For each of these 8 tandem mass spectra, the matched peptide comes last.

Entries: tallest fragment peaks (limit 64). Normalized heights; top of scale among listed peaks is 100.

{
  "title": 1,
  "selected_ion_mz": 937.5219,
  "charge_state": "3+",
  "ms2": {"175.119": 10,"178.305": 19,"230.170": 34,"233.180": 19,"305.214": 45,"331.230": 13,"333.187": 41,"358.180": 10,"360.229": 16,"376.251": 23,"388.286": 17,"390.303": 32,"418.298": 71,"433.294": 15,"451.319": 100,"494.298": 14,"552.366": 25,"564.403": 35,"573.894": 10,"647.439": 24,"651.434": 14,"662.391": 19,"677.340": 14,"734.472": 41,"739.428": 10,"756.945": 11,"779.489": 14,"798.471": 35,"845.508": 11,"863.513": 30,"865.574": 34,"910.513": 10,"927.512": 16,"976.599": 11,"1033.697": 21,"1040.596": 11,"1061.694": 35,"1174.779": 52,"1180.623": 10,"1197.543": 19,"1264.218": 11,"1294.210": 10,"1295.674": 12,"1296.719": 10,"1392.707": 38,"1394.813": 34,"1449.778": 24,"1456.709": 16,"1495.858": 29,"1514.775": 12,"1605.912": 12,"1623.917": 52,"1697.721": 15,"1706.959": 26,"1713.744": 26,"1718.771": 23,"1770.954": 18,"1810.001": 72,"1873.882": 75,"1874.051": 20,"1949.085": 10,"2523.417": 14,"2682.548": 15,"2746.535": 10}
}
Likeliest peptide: [+304.2071]-AGK[+304.2071]PVIC[+45.9877]ATQM[+15.9949]LESM[+15.9949]IK[+304.2071]
Estimated confidence: 0.90
Fragment assignments: cleaved tag at 305.21 | b(1) at 376.25 | b(3)^2+ at 433.29 | y(1) at 451.32 | y(2) at 564.40 | y(3)-64 at 647.44 | b(7)^2+ at 662.39 | y(4)-64 at 734.47 | b(9)-18^2+ at 739.43 | y(4) at 798.47 | y(5)-64 at 863.51 | b(3) at 865.57 | y(5) at 927.51 | y(6)-64 at 976.60 | a(5) at 1033.70 | y(6) at 1040.60 | b(5) at 1061.69 | b(6) at 1174.78 | b(16)^2+ at 1180.62 | b(8) at 1394.81 | b(9) at 1495.86 | b(10)-18 at 1605.91 | b(10) at 1623.92 | b(11)-64 at 1706.96 | b(11) at 1770.95 | b(13)-64 at 1949.09

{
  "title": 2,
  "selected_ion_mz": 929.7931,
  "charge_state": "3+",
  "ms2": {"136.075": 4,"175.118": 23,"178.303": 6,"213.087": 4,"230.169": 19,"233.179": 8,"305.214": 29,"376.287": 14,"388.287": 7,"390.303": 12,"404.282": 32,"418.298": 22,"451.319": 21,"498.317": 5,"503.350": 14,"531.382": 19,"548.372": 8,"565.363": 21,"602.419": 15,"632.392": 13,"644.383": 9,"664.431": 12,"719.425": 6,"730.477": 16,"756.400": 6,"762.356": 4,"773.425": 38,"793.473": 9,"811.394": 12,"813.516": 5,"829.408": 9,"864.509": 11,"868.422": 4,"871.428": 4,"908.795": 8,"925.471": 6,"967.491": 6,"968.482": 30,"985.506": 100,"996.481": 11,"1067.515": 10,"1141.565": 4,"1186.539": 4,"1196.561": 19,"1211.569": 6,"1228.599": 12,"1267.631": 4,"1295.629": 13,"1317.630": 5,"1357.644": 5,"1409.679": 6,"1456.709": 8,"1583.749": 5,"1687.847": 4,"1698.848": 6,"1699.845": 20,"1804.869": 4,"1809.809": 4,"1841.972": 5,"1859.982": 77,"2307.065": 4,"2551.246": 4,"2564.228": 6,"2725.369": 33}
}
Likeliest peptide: [TMTpro]-ILAQM[Oxidation]TGTEYMQDPDEEALRR
Estimated confidence: 0.85
Next best: [TMTpro]-ILAQMTGTEYM[Oxidation]QDPDEEALRR - 0.10
Fragment assignments, taking the likeliest candidate: Imm-Y at 136.08 | y(1) at 175.12 | cleaved tag at 305.21 | a(1) at 390.30 | b(1) at 418.30 | y(4)-17 at 498.32 | b(2) at 531.38 | b(3) at 602.42 | y(5) at 644.38 | b(4) at 730.48 | y(6)-17 at 756.40 | y(6) at 773.43 | b(5)-64 at 813.52 | y(7)-17 at 871.43 | y(8)-18 at 967.49 | y(8)-17 at 968.48 | y(8) at 985.51 | y(10)-17 at 1211.57 | y(10) at 1228.60 | b(12) at 1687.85 | y(15) at 1809.81

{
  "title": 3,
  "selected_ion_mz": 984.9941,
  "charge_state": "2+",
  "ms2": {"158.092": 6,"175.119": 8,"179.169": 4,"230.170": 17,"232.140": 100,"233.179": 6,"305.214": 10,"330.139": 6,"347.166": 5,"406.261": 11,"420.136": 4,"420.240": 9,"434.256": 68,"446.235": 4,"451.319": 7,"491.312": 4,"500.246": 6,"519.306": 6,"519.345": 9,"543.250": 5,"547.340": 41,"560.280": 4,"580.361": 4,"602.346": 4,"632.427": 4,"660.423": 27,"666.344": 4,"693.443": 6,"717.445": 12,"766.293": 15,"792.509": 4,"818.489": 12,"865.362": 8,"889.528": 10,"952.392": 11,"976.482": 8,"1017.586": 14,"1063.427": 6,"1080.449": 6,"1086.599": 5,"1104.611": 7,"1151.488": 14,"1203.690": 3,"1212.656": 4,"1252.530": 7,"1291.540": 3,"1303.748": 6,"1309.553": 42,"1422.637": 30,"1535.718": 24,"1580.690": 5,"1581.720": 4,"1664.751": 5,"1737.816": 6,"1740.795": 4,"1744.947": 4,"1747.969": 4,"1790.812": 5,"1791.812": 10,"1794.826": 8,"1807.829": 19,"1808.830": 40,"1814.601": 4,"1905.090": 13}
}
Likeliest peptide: [+304.2071]-EILGTAQSVGC[+45.9877]NVDGR
Estimated confidence: 0.90
Fragment assignments: y(1)-17 at 158.09 | y(1) at 175.12 | y(2) at 232.14 | cleaved tag at 305.21 | y(3)-17 at 330.14 | y(3) at 347.17 | a(1) at 406.26 | VGC[+45.9877]N internal at 420.14 | b(1) at 434.26 | y(4) at 446.24 | a(2) at 519.35 | y(5)-17 at 543.25 | b(2) at 547.34 | y(5) at 560.28 | a(3) at 632.43 | b(3) at 660.42 | b(4) at 717.45 | y(7) at 766.29 | b(5) at 818.49 | y(8) at 865.36 | b(6) at 889.53 | y(9) at 952.39 | parent-17^2+ at 976.48 | b(7) at 1017.59 | y(10)-17 at 1063.43 | y(10) at 1080.45 | b(8)-18 at 1086.60 | b(8) at 1104.61 | y(11) at 1151.49 | b(9) at 1203.69 | y(12) at 1252.53 | y(13)-18 at 1291.54 | y(13) at 1309.55 | y(14) at 1422.64 | y(15) at 1535.72

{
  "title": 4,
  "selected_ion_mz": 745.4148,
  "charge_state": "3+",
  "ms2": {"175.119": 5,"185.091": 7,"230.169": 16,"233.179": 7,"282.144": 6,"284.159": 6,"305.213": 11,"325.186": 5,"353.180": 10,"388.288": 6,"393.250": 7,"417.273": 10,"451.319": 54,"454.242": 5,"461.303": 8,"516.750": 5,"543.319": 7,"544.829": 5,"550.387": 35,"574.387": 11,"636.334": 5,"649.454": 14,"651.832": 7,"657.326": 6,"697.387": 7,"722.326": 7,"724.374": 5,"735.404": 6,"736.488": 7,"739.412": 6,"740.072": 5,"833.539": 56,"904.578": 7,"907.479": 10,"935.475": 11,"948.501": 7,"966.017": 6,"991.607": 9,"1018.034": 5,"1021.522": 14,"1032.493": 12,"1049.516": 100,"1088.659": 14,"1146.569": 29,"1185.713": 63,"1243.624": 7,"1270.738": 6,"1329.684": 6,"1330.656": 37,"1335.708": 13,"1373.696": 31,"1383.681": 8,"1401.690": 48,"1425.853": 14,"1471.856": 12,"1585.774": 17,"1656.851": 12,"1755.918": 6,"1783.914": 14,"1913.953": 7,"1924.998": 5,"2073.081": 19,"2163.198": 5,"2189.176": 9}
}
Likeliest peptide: [+304.2071]-C[+45.9877]REPVNPPSAPSVVK[+304.2071]
Estimated confidence: 0.90
Fragment assignments: PS internal at 185.09 | PPS internal at 282.14 | PSV internal at 284.16 | cleaved tag at 305.21 | PPSA internal at 353.18 | y(5)^2+ at 417.27 | y(1) at 451.32 | b(6)-17^2+ at 516.75 | y(8)^2+ at 544.83 | y(2) at 550.39 | y(3) at 649.45 | b(3)-17 at 722.33 | y(4) at 736.49 | parent-18^3+ at 739.41 | y(5) at 833.54 | y(6) at 904.58 | a(5) at 907.48 | b(5) at 935.48 | y(7) at 991.61 | a(6) at 1021.52 | b(6)-17 at 1032.49 | b(6) at 1049.52 | y(8) at 1088.66 | b(7) at 1146.57 | y(9) at 1185.71 | b(8) at 1243.62 | b(9) at 1330.66 | a(10) at 1373.70 | b(10)-18 at 1383.68 | b(10) at 1401.69 | b(12) at 1585.77 | a(14) at 1755.92 | b(14) at 1783.91

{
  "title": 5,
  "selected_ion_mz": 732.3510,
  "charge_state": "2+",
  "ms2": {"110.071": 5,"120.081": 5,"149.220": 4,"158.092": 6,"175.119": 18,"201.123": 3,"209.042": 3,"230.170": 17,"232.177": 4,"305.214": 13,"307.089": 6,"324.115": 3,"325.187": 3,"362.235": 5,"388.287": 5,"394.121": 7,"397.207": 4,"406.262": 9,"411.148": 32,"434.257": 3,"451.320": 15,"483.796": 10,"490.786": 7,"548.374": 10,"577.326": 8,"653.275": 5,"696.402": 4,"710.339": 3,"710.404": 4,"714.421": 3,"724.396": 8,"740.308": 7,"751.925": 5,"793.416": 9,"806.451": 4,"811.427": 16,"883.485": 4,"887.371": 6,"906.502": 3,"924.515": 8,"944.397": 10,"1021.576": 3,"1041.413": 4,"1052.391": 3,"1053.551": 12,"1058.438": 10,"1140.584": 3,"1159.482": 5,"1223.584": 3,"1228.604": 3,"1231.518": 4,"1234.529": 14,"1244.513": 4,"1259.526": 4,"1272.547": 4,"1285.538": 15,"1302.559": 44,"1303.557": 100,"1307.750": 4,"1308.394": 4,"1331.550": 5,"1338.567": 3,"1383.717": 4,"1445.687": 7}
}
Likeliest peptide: [+304.2071]-TNGFSLESC[+45.9877]R
Estimated confidence: 0.90
Fragment assignments: Imm-F at 120.08 | y(1)-17 at 158.09 | y(1) at 175.12 | cleaved tag at 305.21 | y(2)-17 at 307.09 | y(2) at 324.12 | y(3)-17 at 394.12 | b(1) at 406.26 | y(3) at 411.15 | b(3) at 577.33 | y(5) at 653.28 | a(4) at 696.40 | b(4) at 724.40 | y(6) at 740.31 | b(5)-18 at 793.42 | b(5) at 811.43 | y(7) at 887.37 | b(6)-18 at 906.50 | b(6) at 924.52 | y(8) at 944.40 | y(9)-17 at 1041.41 | b(7) at 1053.55 | y(9) at 1058.44 | b(8) at 1140.58 | b(9)-17 at 1272.55

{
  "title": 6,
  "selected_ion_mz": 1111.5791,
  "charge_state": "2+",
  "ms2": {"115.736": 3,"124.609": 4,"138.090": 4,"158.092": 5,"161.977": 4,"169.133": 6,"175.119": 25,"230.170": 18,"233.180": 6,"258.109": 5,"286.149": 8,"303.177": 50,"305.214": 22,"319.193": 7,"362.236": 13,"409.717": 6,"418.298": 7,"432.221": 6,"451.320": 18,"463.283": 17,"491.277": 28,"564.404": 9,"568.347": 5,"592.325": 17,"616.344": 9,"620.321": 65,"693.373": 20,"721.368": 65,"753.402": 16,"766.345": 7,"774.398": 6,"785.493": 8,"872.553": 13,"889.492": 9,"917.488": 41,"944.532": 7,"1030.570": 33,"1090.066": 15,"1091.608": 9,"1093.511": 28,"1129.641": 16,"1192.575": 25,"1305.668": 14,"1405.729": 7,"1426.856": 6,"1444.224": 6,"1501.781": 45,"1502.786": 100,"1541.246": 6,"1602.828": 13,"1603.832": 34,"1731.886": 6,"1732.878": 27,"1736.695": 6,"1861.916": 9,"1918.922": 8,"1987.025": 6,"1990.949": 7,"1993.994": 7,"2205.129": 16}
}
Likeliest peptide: [+304.2071]-GEETPVIVGSALC[+45.9877]ALEQR
Estimated confidence: 0.90
Fragment assignments: y(1)-17 at 158.09 | y(1) at 175.12 | EQ internal at 258.11 | y(2)-17 at 286.15 | y(2) at 303.18 | cleaved tag at 305.21 | b(1) at 362.24 | y(3) at 432.22 | a(2) at 463.28 | b(2) at 491.28 | a(3) at 592.33 | y(5) at 616.34 | b(3) at 620.32 | a(4) at 693.37 | b(4) at 721.37 | a(6) at 889.49 | b(6) at 917.49 | b(7) at 1030.57 | y(10) at 1093.51 | b(8) at 1129.64 | y(11) at 1192.58 | y(12) at 1305.67 | y(14) at 1501.78 | y(15) at 1602.83 | y(16) at 1731.89

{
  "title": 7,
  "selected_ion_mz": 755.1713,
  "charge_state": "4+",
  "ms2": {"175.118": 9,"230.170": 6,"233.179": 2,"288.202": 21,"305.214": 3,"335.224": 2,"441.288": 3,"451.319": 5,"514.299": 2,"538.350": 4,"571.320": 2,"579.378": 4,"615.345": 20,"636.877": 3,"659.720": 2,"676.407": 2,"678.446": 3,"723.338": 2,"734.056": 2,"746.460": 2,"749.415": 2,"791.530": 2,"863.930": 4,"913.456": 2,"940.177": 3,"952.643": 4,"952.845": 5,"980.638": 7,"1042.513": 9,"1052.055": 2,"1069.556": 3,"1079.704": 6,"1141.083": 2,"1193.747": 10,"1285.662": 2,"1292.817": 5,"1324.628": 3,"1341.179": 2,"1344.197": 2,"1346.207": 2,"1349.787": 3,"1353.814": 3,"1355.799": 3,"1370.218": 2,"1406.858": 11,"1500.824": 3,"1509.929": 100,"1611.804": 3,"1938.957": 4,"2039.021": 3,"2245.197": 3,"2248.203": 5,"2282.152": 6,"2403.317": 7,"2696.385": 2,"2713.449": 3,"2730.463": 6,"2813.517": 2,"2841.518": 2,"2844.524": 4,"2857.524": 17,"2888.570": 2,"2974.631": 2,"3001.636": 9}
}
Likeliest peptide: [TMTpro]-K[TMTpro]GSVVNVNPTNTRPQSDTPEIR
Estimated confidence: 0.99
Fragment assignments: y(1) at 175.12 | y(2) at 288.20 | cleaved tag at 305.21 | b(3)^2+ at 441.29 | y(4) at 514.30 | y(5) at 615.35 | a(4) at 952.64 | b(4) at 980.64 | y(9) at 1042.51 | b(5) at 1079.70 | y(21)^2+ at 1141.08 | b(6) at 1193.75 | b(7) at 1292.82 | b(8) at 1406.86 | y(14) at 1611.80 | y(17) at 1938.96 | b(17) at 2403.32 | b(20)-17 at 2713.45 | b(20) at 2730.46

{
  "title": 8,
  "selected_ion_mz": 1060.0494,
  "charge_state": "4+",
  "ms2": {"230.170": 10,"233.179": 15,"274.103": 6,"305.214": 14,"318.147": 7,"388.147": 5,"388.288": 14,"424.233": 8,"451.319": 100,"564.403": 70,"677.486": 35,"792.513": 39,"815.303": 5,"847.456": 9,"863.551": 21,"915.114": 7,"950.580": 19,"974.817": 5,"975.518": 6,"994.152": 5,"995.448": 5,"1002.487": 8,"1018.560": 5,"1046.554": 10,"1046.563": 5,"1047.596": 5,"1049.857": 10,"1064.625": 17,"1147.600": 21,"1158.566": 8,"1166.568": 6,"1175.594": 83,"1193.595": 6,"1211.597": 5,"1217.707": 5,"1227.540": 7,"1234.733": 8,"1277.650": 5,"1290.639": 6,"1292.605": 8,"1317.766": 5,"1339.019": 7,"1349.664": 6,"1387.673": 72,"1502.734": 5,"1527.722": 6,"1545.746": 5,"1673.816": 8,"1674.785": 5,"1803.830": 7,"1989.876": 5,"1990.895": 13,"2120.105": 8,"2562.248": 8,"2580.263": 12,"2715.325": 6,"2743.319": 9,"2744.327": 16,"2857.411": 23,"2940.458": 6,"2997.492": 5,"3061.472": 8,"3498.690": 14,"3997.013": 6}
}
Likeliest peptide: [TMTpro]-QREEQAEPDGTEEADK[TMTpro]SAYLM[Oxidation]GLNSADLLK[TMTpro]
Estimated confidence: 0.99
Fragment assignments: DGT internal at 274.10 | cleaved tag at 305.21 | LM[Oxidation]G internal at 318.15 | NSAD internal at 388.15 | b(4)^2+ at 424.23 | y(1) at 451.32 | y(2) at 564.40 | y(3) at 677.49 | y(4) at 792.51 | b(4) at 847.46 | y(5) at 863.55 | b(19)^3+ at 915.11 | y(6) at 950.58 | b(5) at 975.52 | b(15)^2+ at 995.45 | a(6) at 1018.56 | b(6) at 1046.55 | y(7)-17 at 1047.60 | y(7) at 1064.63 | a(7) at 1147.60 | b(7)-17 at 1158.57 | b(7) at 1175.59 | b(16)^2+ at 1211.60 | y(9)-17 at 1217.71 | y(9) at 1234.73 | b(18)^2+ at 1290.64 | y(10)-64 at 1317.77 | b(9) at 1387.67 | b(11)-18 at 1527.72 | b(11) at 1545.75 | b(12) at 1674.79 | b(13) at 1803.83 | b(15) at 1989.88 | b(18)-18 at 2562.25 | b(18) at 2580.26 | a(19) at 2715.33 | b(19) at 2743.32 | b(19) M+1 at 2744.33

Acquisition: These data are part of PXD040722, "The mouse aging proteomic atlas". Sample from Mus musculus. The protein sample was treated with trypsin for digestion. Spectrometer: Orbitrap Fusion Lumos.